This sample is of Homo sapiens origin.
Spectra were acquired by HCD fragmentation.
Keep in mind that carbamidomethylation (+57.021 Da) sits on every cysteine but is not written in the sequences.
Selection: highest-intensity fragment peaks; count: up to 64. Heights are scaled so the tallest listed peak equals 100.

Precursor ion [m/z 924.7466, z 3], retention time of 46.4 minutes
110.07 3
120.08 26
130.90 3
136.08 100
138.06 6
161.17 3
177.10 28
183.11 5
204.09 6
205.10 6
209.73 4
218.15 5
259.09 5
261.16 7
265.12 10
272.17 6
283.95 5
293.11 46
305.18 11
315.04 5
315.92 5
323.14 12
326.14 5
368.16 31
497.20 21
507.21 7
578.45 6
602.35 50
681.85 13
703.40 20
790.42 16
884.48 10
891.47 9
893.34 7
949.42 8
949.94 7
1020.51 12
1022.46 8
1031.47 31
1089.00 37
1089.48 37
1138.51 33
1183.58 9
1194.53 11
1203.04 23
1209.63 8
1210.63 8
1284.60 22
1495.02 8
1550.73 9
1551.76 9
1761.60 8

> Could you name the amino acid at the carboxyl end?
It is lysine (K).

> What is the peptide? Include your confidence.
GFYEVDYNSFHETYETSTPSLSAK
Est. probability: 99%
Lower-ranked matches: -

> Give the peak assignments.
[(110.07, "Imm-H"), (120.08, "Imm-F"), (136.08, "Imm-Y"), (177.10, "a2"), (205.10, "b2"), (218.15, "y2"), (265.12, "internal TY"), (293.11, "internal YE"), (305.18, "y3"), (368.16, "b3"), (497.20, "b4"), (507.21, "internal YEVD"), (602.35, "y6"), (703.40, "y7"), (790.42, "y8"), (891.47, "y9"), (949.94, "y17^2+"), (1020.51, "y10"), (1022.46, "y18-H2O^2+"), (1031.47, "y18^2+"), (1089.00, "y19^2+"), (1138.51, "y20^2+"), (1183.58, "y11"), (1194.53, "y21-NH3^2+"), (1203.04, "y21^2+"), (1550.73, "y14")]

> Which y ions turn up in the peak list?
y2, y3, y6, y7, y8, y9, y10, y11, y14, y17, y18, y19, y20 and y21.

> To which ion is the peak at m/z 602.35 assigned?
For m/z 602.35, the assignment is y6: the last 6 residues (PSLSAK), charge 1+.